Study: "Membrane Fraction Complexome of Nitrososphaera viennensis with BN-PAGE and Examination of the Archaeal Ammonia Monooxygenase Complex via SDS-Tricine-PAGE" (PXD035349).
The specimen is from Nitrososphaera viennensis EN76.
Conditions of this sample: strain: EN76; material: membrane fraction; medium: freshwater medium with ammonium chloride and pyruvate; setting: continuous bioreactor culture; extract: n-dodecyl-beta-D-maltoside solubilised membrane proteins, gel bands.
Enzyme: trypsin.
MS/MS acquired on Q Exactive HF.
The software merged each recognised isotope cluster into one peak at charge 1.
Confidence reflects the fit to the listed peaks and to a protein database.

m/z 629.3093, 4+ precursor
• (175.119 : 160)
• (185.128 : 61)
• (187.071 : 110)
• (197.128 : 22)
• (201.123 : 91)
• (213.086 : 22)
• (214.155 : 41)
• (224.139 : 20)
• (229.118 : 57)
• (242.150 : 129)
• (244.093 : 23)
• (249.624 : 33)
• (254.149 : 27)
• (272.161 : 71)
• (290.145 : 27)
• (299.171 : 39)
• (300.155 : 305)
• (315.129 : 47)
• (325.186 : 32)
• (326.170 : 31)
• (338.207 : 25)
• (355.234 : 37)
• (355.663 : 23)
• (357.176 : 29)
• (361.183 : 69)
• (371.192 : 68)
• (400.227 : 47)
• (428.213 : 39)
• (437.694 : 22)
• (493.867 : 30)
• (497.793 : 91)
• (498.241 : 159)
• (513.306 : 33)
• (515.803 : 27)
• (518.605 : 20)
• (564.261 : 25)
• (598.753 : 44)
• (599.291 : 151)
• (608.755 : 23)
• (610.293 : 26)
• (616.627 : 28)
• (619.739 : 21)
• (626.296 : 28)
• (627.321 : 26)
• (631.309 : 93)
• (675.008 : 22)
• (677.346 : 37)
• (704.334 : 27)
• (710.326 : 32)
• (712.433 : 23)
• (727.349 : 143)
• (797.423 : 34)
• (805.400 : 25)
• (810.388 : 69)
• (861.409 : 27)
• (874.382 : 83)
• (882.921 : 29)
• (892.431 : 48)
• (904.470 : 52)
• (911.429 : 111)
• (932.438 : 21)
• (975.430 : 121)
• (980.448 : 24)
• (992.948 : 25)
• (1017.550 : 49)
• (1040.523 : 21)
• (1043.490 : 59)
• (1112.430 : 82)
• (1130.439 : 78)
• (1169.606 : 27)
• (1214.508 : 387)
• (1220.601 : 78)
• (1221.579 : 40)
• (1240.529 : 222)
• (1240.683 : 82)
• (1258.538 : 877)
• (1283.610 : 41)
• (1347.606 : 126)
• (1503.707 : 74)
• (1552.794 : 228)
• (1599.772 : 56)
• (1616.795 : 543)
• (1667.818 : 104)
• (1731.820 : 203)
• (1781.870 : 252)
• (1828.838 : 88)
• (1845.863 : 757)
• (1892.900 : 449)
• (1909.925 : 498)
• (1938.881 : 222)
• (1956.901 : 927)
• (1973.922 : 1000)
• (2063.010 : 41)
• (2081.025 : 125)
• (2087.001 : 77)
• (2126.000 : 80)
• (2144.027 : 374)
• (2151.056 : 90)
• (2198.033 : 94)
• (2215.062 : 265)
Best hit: ADIAGIQNDLRPAGFTM(+15.99)QTHADR (99%)
Formula: C105H168N34O36S; Theoretical neutral mass: 2513.2081 Da; Precursor error: -0.0 ppm; Explained intensity: 67%; Protein: 4Fe-4S ferredoxin iron-sulfur binding domain protein (NVIE_000360, A0A060HBR3); Neutral mass: 2513.208 Da; Residues the ladder does not order: A1-D2, P12-F15
Fragment annotation: {"y1": 175.119, "y2": 290.145, "y3": 361.183, "y4": 498.241, "y4 2+": 249.624, "y5": 599.291, "y6": 727.349, "y7": 874.382, "y7 2+": 437.694, "y8": 975.430, "y12": 1347.606, "y13": 1503.707, "y14": 1616.795, "y15": 1731.820, "y16": 1845.863, "y17": 1973.922, "y18": 2087.001, "y19": 2144.027, "y20": 2215.062, "b2": 187.071, "b3": 300.155, "b4": 371.192, "b5": 428.213, "y6-NH3": 710.326, "y6-NH3 2+": 355.663, "y7-CH4SO": 810.388, "y8-CH4SO": 911.429, "y12-CH4SO": 1283.610, "y14-CH4SO": 1552.794, "y14-NH3": 1599.772, "y15-CH4SO": 1667.818, "y16-CH4SO": 1781.870, "y16-NH3": 1828.838, "y17-CH4SO": 1909.925, "y17-NH3": 1956.901, "y19-H2O": 2126.000, "y20-CH4SO": 2151.056, "y20-NH3": 2198.033, "a3": 272.161, "int IA": 185.128, "int DI-CO": 201.123, "int IQ-CO": 214.155, "int DI": 229.118, "int IQ": 242.150, "int GIQ": 299.171, "int IAGI": 355.234, "int DIAG": 357.176}